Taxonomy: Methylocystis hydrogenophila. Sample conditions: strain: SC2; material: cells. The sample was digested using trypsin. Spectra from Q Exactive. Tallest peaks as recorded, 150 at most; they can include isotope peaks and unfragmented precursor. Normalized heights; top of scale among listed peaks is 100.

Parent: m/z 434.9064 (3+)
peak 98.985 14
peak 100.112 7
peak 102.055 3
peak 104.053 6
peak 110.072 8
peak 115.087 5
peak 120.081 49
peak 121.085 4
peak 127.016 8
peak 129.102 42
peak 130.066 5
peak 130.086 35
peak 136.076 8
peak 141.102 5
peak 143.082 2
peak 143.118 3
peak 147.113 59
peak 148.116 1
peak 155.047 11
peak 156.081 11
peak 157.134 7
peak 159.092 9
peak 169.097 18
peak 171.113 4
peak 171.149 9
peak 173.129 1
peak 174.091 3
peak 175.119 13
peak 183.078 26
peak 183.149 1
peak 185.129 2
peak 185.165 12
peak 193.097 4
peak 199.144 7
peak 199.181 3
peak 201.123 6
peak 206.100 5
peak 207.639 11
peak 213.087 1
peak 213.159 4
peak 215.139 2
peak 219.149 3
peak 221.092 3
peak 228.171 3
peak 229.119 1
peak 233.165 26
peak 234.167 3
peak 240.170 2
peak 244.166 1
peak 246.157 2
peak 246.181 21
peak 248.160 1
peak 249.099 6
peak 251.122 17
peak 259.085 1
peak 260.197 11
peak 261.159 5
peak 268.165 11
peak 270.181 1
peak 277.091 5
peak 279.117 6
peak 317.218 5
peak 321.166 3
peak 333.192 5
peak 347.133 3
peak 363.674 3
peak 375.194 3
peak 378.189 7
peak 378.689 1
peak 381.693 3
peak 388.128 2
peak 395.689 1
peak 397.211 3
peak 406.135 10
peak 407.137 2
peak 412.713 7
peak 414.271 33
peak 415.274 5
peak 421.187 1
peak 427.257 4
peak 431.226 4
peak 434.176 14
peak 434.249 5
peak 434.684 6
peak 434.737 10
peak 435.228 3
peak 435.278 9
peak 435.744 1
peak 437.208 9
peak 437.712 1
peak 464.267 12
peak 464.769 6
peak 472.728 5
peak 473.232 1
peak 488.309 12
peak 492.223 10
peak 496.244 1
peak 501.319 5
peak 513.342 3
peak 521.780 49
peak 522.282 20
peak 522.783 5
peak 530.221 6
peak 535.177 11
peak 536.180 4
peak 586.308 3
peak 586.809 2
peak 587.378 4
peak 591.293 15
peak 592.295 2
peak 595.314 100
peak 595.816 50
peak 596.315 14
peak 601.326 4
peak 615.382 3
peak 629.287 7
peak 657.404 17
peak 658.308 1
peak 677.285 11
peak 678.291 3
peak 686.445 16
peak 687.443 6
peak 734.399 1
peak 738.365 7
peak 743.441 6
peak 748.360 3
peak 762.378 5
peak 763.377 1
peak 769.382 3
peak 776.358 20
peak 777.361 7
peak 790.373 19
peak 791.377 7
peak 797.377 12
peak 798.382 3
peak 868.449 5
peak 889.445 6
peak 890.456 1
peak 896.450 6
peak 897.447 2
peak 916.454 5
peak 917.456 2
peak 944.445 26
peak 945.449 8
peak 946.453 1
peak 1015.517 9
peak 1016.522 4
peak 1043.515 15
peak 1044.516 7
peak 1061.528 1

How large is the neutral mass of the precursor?
Result 1301.697 Da; calc: (m/z − 1.00728) × 3.

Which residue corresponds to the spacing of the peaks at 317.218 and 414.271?
The distance between the peaks is 97.053, which fits the residue mass of proline (P), 97.053.

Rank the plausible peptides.
LFDREEVPAVK (99%)

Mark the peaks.
102.055 imm. E; 120.081 imm. F; 121.085 imm. F iso1; 129.102 y1-H2O; 130.086 y1-NH3; 147.113 y1; 148.116 y1 iso1; 207.639 y4^2+; 228.171 y2-H2O; 233.165 a2; 234.167 a2 iso1; 246.181 y2; 261.159 b2; 268.165 internal VPA; 317.218 y3; 395.689 b6^2+; 397.211 y10^3+; 414.271 y4; 415.274 y4 iso1; 464.267 y8^2+; 464.769 y8^2+ iso1; 513.342 y5; 521.780 y9^2+; 522.282 y9^2+ iso1; 522.783 y9^2+ iso2; 530.221 internal DREE; 586.308 y10-H2O^2+; 586.809 y10-H2O^2+ iso1; 595.314 y10^2+; 595.816 y10^2+ iso1; 596.315 y10^2+ iso2; 762.378 a6; 763.377 a6 iso1; 790.373 b6; 791.377 b6 iso1; 889.445 b7